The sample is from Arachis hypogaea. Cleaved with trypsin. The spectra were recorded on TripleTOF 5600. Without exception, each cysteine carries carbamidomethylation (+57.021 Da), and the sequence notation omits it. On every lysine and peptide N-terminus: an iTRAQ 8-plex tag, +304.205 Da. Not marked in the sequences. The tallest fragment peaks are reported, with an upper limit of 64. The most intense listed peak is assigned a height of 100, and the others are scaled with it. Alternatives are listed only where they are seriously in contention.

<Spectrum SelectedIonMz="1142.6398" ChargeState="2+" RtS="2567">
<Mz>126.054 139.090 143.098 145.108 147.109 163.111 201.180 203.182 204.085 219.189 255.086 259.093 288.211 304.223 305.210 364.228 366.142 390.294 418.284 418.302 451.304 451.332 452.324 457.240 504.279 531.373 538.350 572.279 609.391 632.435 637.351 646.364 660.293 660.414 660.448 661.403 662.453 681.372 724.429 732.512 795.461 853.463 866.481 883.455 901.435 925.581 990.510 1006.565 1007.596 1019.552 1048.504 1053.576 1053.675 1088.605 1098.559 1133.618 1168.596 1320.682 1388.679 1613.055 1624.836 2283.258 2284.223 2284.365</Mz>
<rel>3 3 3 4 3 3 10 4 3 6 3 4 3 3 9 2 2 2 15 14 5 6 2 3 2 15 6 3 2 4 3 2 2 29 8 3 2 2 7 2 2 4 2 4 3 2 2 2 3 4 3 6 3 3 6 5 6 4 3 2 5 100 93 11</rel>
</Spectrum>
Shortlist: {"LLEPPYVDSLEWSK": "about even, 50%", "LLEPPYVDSIEWSK": "about even, 50%"}
The I/L forms fit the peaks equally well.
Fragment matches under the best match: {"305.21": "cleaved tag", "390.29": "a(1)", "418.30": "b(1)", "457.24": "int PPYV", "531.37": "b(2)", "538.35": "y(2)", "632.44": "a(3)", "660.41": "b(3)", "724.43": "y(3)", "853.46": "y(4)", "1053.58": "y(6)", "1133.62": "prec-H2O²⁺", "1168.60": "y(7)", "1624.84": "y(11)"}